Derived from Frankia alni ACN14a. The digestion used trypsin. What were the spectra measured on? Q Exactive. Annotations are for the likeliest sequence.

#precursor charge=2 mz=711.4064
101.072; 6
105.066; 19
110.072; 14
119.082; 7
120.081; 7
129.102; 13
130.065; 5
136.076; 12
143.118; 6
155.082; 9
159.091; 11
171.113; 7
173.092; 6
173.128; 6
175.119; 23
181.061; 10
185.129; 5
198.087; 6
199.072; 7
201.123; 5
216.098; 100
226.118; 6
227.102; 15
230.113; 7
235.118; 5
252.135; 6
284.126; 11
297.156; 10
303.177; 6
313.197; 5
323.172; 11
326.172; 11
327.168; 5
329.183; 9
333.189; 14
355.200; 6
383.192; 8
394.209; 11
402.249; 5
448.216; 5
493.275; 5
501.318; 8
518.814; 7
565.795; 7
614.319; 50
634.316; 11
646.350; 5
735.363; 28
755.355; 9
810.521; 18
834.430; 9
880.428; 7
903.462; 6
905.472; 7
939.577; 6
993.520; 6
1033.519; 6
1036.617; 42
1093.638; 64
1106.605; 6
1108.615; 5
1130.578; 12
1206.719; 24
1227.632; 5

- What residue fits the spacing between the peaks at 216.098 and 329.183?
  Gap: 113.085 | Match: leucine or isoleucine (L/I) | Residue mass: 113.084

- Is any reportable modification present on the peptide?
  No, none to report.

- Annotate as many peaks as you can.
  175.119 = y(1) +R, 303.177 = y(2) +Q, 402.249 = y(3) +V, 501.318 = y(4) +V, 810.521 = y(7) +VPI, 1036.617 = y(9) +PE, 518.814 = y(9)^2, 1093.638 = y(10) +G, 1206.719 = y(11) +L, 216.098 = b(2) +SQ, 329.183 = b(3) +L, 198.087 = b(2)-H2O, 199.072 = b(2)-NH3, 143.118 = int. LG-CO, 155.082 = int. GP, 171.113 = int. LG, 227.102 = int. PE, 284.126 = int. GPE, 326.172 = int. PEV, 383.192 = int. GPEV, 101.072 = imm Q

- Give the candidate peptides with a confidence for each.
  SQLGPEVPIVVQR (prob. 99%)

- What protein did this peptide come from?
  Acyl-CoA synthetase (NDP forming) (FRAAL5694, Q0RDZ0), residues 709 to 721.

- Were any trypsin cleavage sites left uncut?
  Missed sites: 0.

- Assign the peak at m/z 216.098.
  Ion b(2) is the peak at m/z 216.098: the first 2 residues (SQ), charge 1+.